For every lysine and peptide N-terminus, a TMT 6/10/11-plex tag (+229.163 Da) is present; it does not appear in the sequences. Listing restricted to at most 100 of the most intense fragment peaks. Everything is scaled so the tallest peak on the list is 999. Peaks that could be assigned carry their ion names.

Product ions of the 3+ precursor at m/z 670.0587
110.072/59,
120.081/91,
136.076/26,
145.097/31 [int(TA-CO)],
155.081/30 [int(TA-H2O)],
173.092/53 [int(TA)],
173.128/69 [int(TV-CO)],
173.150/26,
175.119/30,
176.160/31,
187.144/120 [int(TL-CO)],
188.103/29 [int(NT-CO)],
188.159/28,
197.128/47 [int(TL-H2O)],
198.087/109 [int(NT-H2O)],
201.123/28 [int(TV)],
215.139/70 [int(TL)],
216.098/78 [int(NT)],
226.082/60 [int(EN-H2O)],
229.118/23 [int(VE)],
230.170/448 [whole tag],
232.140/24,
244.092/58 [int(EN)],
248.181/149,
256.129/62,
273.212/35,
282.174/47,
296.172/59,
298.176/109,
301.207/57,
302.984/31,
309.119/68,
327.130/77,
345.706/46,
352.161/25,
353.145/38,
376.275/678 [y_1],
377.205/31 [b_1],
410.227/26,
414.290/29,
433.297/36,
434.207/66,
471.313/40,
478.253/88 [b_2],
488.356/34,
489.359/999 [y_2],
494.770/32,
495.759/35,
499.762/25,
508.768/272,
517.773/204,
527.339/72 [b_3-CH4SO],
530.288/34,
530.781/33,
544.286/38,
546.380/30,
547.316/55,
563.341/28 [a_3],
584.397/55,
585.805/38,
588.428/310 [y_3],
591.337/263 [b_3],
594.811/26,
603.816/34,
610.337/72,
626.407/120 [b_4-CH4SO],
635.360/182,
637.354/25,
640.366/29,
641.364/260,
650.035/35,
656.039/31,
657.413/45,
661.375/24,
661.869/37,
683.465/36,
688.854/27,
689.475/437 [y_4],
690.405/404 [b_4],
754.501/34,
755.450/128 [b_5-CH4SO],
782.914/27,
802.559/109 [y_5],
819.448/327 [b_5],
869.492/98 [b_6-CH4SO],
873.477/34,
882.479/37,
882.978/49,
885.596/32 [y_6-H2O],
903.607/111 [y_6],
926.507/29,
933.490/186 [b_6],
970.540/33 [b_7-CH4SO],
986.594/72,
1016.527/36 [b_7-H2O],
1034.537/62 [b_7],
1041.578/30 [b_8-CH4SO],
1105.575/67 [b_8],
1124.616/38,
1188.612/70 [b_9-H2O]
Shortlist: {"M(+15.99)TLVENTATLTVLK": 0.99}
Chemical formula: C83[13C]8H160N18[15N]2O27S
Error: -7.4 ppm
Intensity explained: 64%
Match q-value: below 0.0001
Taxon: Equus caballus
Order taken from the database: none

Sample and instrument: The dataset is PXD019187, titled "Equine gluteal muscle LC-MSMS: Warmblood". The sample analysed here came from Equus caballus. The study asks which molecular changes drive myofibrillar myopathy (MFM) in Warmblood horses. Gluteus medius biopsies from 5 MFM and 4 control Warmblood horses were profiled by TMT10 quantitative proteomics alongside a separate mRNA-seq dataset. Snap-frozen gluteal muscle in RIPA buffer; FASP trypsin digest; C18 desalting; TMT10 labelling, pooled; OFFGEL fractionation into 12 fractions; EASY-nLC 1200 C18 nano-LC; Q Exactive HF-X, top 20 HCD. Enzyme used for proteolysis: trypsin.